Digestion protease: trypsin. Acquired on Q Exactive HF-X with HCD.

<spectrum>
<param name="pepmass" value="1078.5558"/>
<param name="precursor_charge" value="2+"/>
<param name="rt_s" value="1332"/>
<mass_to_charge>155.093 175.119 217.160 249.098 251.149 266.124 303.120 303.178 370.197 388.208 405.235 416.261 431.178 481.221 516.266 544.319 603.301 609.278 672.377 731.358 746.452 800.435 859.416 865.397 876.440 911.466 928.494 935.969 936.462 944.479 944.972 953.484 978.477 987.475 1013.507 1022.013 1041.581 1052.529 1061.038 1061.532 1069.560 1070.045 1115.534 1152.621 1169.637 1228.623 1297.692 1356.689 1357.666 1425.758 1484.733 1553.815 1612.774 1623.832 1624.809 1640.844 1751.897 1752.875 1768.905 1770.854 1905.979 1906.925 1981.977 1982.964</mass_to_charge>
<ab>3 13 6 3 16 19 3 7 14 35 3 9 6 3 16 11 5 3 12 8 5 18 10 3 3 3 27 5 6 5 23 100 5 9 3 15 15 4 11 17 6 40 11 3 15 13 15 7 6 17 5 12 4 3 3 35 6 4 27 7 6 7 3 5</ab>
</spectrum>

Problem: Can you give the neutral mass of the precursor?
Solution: 2155.097 Da, calculated as (m/z − 1.00728) × 2.

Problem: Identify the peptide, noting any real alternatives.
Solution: LHHQSQQQQIQQQQLQR (firm)

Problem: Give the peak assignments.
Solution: y1 175.12, b2 251.15, int HQ 266.12, y2 303.18, b3-H2O 370.20, b3 388.21, y3 416.26, b4 516.27, y4 544.32, b5 603.30, y5 672.38, b6 731.36, y6 800.44, b7 859.42, y14-NH3++ 876.44, y7-NH3 911.47, y7 928.49, y15-H2O++ 944.48, y15-NH3++ 944.97, y15++ 953.48, b8 987.48, y16-NH3++ 1013.51, y16++ 1022.01, y8 1041.58, precursor-H2O++ 1069.56, precursor-NH3++ 1070.05, b9 1115.53, y9-NH3 1152.62, y9 1169.64, b10 1228.62, y10 1297.69, y11 1425.76, b12 1484.73, y12 1553.82, y13-NH3 1623.83, y13 1640.84, y14 1768.91, b16 1981.98, b16 13C 1982.96

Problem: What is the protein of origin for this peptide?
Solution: Mediator of RNA polymerase II transcription subunit 15 (Med15, Q924H2), residues 227 to 243.

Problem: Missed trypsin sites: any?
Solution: No, none.

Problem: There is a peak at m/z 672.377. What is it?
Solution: What appears at m/z 672.377 is y5, namely the last 5 residues (QQLQR), charge 1+.